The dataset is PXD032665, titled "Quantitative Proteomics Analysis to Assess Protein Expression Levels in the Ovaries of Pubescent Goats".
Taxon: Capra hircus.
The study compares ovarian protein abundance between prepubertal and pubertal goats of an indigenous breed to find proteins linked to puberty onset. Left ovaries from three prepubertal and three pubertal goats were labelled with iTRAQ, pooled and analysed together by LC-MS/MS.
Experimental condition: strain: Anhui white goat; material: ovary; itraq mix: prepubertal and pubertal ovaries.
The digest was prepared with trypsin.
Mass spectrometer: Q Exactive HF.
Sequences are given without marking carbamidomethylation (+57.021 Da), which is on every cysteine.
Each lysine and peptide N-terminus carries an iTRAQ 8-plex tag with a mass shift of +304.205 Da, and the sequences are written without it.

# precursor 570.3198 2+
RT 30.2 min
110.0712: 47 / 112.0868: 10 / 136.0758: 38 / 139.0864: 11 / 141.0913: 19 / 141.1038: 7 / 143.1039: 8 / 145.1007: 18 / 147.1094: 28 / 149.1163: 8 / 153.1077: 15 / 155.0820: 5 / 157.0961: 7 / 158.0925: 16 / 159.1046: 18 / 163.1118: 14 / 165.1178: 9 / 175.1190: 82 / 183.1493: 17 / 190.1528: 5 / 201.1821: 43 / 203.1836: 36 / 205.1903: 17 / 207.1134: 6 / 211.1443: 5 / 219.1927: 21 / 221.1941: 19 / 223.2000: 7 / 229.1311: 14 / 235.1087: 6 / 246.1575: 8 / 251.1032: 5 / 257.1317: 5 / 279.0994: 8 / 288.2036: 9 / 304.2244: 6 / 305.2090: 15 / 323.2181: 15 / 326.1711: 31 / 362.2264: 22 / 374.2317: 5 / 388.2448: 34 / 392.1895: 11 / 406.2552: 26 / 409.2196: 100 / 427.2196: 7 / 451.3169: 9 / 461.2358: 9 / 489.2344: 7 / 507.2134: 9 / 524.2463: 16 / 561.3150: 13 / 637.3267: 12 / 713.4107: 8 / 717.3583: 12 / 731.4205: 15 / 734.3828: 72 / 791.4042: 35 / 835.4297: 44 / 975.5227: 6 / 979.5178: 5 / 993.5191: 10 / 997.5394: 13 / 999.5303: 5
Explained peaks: 175.1190 is y1 +R, 246.1575 is y2 +A, 409.2196 is y3 +Y, 524.2463 is y4 +D, 637.3267 is y5 +I, 734.3828 is y6 +P, 406.2552 is b1 +T, 731.4205 is b4 +PID, 158.0925 is y1-NH3, 229.1311 is y2-NH3, 392.1895 is y3-NH3, 507.2134 is y4-NH3, 717.3583 is y6-NH3, 713.4107 is b4-H2O, 561.3150 is parent-H2O 2+, 326.1711 is int PID, 489.2344 is int PIDY, 112.0868 is imm R-NH3, 136.0758 is imm Y
Rank 1: TPIDYAR, 80%; alternatively TPLDYAR, 20%
Measured neutral mass: 1138.625 Da